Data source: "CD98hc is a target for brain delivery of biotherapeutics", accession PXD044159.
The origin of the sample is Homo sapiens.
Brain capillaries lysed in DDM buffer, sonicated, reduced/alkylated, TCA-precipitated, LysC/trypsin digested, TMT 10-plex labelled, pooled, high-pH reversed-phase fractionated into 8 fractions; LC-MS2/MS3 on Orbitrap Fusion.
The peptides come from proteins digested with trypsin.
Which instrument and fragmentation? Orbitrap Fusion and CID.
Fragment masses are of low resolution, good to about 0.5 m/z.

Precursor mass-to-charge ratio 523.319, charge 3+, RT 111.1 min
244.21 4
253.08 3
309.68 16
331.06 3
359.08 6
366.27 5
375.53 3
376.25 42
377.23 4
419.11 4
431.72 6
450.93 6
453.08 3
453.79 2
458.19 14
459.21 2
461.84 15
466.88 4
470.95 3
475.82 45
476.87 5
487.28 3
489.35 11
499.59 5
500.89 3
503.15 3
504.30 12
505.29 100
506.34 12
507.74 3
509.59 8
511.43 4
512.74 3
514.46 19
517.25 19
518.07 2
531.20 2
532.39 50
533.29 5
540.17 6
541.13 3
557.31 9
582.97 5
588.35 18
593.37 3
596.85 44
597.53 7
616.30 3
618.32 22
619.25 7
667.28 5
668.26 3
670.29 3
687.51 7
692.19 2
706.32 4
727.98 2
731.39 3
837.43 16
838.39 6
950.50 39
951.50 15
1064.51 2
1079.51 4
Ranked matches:
* ISAAHIIMIIEK(+229.16), probability 0.99
Mods: a TMT 6/10/11-plex tag on K12; Molecular formula: C69[13C]4H127N16[15N]O18S; Theoretical neutral mass: 1566.9370 Da; Intensity explained: 67%; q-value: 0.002; Protein's organism: Homo sapiens; Precursor neutral mass: 1566.935 Da; Residues the ladder does not order: S2-I6
What each peak is:
244.21 4 unknown
253.08 3 unknown
309.68 16 y3++
331.06 3 unknown
359.08 6 unknown
366.27 5 y4++
375.53 3 unknown
376.25 42 y1+
377.23 4 y1+ 13C
419.11 4 unknown
431.72 6 y5++
450.93 6 unknown
453.08 3 unknown
453.79 2 unknown
458.19 14 unknown
459.21 2 unknown
461.84 15 unknown
466.88 4 unknown
470.95 3 unknown
475.82 45 b9++
476.87 5 unknown
487.28 3 y2-H2O+
489.35 11 unknown
499.59 5 unknown
500.89 3 unknown
503.15 3 unknown
504.30 12 unknown
505.29 100 y2+
506.34 12 y2+ 13C
507.74 3 unknown
509.59 8 unknown
511.43 4 unknown
512.74 3 unknown
514.46 19 unknown
517.25 19 precursor-H2O+++
518.07 2 unknown
531.20 2 unknown
532.39 50 b10++
533.29 5 unknown
540.17 6 unknown
541.13 3 unknown
557.31 9 unknown
582.97 5 unknown
588.35 18 unknown
593.37 3 b6+
596.85 44 b11++
597.53 7 unknown
616.30 3 unknown
618.32 22 y3+
619.25 7 y3+ 13C
667.28 5 unknown
668.26 3 unknown
670.29 3 unknown
687.51 7 unknown
692.19 2 unknown
706.32 4 b7+
727.98 2 y11++
731.39 3 y4+
837.43 16 b8+
838.39 6 b8+ 13C
950.50 39 b9+
951.50 15 b9+ 13C
1064.51 2 unknown
1079.51 4 unknown